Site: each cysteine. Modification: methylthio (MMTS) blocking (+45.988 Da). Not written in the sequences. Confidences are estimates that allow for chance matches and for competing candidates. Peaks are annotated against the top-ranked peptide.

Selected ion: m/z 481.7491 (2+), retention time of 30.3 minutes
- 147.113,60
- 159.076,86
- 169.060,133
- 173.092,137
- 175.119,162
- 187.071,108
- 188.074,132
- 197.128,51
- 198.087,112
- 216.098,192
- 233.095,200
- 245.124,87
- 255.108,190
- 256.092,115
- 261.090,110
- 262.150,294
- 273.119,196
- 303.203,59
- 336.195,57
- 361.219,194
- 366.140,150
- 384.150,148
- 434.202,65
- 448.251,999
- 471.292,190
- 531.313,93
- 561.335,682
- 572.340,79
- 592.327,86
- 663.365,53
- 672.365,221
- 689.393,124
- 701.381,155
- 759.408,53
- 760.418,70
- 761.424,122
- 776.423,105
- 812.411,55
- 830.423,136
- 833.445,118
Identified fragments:
mz,ion
175.119,y1
262.150,y2
361.219,y3
448.251,y4
561.335,y5
689.393,y6
776.423,y7
833.445,y8
187.071,b2
245.124,y2-NH3
672.365,y6-NH3
336.195,y6-H2O++
169.060,b2-H2O
256.092,b3-H2O
384.150,b4-H2O
159.076,a2
198.087,int SQ-H2O
216.098,int SQ
255.108,int GSQ-H2O
273.119,int GSQ
Rank 1: EGSQLSVSR
Conf.: near certain
Precursor mass error: +0.8 ppm
Explained intensity: 68%
Probably mixed in: MEETPAGVK, charge 2, m/z 481.24; its peaks: y1 147.113, b2 261.090, y3 303.203, y5 471.292, y6 572.340, y7 701.381, y8 830.423

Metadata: The biological source of the sample is Marchantia polymorpha. The peptides result from digestion with trypsin. Fragmentation: HCD; instrument: Orbitrap Exploris 480.